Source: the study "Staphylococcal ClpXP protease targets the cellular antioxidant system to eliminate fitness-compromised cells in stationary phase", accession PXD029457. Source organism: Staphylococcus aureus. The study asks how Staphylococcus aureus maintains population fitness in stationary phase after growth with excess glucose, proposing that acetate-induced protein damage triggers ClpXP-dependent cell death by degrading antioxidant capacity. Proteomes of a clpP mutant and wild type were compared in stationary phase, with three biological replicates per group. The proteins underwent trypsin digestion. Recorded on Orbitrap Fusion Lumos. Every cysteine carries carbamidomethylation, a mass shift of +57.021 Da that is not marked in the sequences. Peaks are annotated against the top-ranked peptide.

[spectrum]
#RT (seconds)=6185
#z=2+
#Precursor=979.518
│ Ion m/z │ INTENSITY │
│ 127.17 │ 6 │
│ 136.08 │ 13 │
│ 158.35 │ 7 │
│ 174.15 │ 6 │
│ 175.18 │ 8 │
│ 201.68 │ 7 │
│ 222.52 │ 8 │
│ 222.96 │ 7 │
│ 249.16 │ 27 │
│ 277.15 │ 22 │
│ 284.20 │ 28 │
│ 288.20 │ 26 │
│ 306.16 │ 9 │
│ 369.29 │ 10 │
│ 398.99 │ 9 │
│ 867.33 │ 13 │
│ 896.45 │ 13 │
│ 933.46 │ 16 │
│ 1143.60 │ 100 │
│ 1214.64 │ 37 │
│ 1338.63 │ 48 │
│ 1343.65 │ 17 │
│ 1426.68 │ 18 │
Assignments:
288.20,y2
933.46,y8
1143.60,y10
1214.64,y11
284.20,b3
First choice: VALLAM(+15.99)EAPISLNSEDIR [90%]
Mods: oxidation on M6 | Observed mass: 1957.021 Da | Specificity: one end was not made by the enzyme | Order taken from the database: V1-L3, L4-E7, P9-I10, S11-D16, I17-R18